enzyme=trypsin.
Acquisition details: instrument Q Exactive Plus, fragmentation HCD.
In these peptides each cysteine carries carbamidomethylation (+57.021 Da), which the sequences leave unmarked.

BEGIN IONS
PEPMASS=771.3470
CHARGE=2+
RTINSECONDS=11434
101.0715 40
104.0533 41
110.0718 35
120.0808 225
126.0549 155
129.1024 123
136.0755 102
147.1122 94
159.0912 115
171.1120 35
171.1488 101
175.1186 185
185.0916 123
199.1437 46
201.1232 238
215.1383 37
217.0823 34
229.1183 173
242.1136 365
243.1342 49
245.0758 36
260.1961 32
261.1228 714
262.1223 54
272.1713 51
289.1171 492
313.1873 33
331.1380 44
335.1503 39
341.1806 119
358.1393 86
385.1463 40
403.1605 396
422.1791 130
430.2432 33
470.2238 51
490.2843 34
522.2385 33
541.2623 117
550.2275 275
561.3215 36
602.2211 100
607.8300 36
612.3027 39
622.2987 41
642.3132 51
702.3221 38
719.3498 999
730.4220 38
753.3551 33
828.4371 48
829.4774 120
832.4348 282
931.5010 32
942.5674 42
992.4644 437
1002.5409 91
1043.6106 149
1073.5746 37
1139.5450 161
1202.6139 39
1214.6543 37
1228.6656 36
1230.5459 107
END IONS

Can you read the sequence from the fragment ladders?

The precursor has m/z 771.3470 and charge 2+, which gives a neutral mass of 1540.679 Da.

y ladder as read from the C-terminus, with water plus a proton (19.018) as the base:
y1 175.1186: +156.1008 = R
y2 335.1503: +160.0317 = C(+57.02)
y3 422.1791: +87.0288 = S
y5 622.2987: +200.1196 = a gap, perhaps L/I + S, or T + V
y6 719.3498: +97.0511 = P
y7 832.4348: +113.0850 = L/I
y8 992.4644: +160.0296 = C(+57.02)
y9 1139.5450: +147.0806 = F
Remaining mass between the last y ion and MH+: 402.14 = an unread stretch

b ladder (N-terminus first), start = proton (1.007):
b1 126.0549: +125.0476 = P with the terminal +27.99
b2 289.1171: +163.0622 = Y
b3 403.1605: +114.0434 = N
b4 550.2275: +147.0670 = F

Sequence with mass gaps: [Formyl]-PYNFCLP[200.1196 Da]SCR. Read L as L or I.

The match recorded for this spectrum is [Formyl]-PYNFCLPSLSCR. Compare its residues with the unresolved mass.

200.1196 Da is SL, whose residues add up to 200.116.
Whole peptide: calculated 1540.680 Da, measured 1540.679.

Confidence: fairly high, 90%
What each peak is: 120.0808 imm(F), 126.0549 b1, 136.0755 imm(Y), 175.1186 y1, 185.0916 int(PS), 201.1232 int(SL), 261.1228 a2, 289.1171 b2, 335.1503 y2, 385.1463 b3-H2O, 403.1605 b3, 422.1791 y3, 550.2275 b4, 622.2987 y5, 702.3221 y6-NH3, 719.3498 y6, 832.4348 y7, 992.4644 y8, 1139.5450 y9